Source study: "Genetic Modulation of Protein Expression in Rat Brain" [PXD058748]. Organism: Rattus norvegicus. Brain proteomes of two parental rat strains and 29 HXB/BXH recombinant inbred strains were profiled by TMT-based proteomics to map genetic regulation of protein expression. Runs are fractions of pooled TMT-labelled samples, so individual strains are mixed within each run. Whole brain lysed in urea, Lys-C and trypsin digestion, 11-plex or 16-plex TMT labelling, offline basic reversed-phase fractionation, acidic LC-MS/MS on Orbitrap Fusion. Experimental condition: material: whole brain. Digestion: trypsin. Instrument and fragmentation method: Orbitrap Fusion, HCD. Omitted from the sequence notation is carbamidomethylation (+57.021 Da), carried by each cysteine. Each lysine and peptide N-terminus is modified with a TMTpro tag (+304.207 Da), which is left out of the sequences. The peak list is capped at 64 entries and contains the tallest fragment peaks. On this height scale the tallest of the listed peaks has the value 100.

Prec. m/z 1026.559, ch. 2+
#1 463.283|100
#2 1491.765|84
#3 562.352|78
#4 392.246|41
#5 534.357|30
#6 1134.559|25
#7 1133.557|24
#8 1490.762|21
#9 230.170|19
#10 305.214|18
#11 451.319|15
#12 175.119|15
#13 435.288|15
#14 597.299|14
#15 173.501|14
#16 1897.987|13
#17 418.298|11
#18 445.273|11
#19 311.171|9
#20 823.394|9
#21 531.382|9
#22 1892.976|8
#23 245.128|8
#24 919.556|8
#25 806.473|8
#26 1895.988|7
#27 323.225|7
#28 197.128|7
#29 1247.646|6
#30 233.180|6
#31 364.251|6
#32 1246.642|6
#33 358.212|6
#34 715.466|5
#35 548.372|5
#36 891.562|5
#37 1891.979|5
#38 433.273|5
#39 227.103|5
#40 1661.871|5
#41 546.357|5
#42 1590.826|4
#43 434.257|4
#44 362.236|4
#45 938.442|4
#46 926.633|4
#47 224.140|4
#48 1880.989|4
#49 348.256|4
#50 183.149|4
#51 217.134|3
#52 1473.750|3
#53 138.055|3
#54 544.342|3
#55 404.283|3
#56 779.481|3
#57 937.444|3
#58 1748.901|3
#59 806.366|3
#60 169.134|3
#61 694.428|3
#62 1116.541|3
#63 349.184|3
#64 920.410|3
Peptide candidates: {"SAVPFLPVNPEYSATR": "99%"}
Matched intensity: 64%
Backbone bonds with an ion: 9 of 15
Measured neutral mass: 2051.103 Da
Annotation: [(169.134, "int VP-CO"), (175.119, "y1"), (197.128, "int VP"), (217.134, "int PF-CO"), (227.103, "int PE"), (245.128, "int PF"), (305.214, "cleaved tag"), (311.171, "int PVN"), (358.212, "int PFL"), (364.251, "a1"), (392.246, "b1"), (435.288, "a2"), (445.273, "b2-H2O"), (463.283, "b2"), (534.357, "a3"), (544.342, "b3-H2O"), (562.352, "b3"), (597.299, "y5"), (806.366, "y7-NH3"), (806.473, "b5"), (823.394, "y7"), (891.562, "a6"), (919.556, "b6"), (920.410, "y8-NH3"), (937.444, "y8"), (938.442, "y8 iso1"), (1116.541, "y10-NH3"), (1133.557, "y10"), (1134.559, "y10 iso1"), (1246.642, "y11"), (1247.646, "y11 iso1"), (1490.762, "y13")]